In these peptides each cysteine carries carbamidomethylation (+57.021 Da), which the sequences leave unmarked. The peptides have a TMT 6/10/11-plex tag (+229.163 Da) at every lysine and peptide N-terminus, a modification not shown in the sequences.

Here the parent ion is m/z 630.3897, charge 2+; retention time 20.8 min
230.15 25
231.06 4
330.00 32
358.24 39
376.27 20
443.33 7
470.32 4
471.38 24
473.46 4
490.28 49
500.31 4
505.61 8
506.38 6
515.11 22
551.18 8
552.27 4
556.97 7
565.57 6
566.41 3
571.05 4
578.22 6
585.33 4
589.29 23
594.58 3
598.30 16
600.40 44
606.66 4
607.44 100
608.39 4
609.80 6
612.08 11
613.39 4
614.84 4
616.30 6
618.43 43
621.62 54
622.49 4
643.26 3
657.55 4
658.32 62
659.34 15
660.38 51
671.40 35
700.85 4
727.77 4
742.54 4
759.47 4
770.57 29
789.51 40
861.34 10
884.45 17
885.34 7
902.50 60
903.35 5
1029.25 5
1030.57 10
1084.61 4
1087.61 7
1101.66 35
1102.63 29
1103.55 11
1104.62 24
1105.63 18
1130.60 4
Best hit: QLEAVNK (prob. 0.99)
Formula: C50[13C]8H100N12[15N]2O16
Intensity explained: 46%
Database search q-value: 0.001
Residues the ladder does not order: none
What each peak is:
y6 902.50
parent-18^2 621.62
y4 660.38
y2 490.28
b3 600.40
y5 789.51
b1 358.24
b4 671.40
b5 770.57
b2 471.38
y3 589.29
y1 376.27
b6 884.45
b6 M+1 885.34
a2 443.33
y6 M+1 903.35
a5 742.54

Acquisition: Organisms in this study: Homo sapiens and Mus musculus. The peptides come from proteins digested with trypsin. Fragmentation was done with CID. Fragment m/z values are accurate only to about 0.5.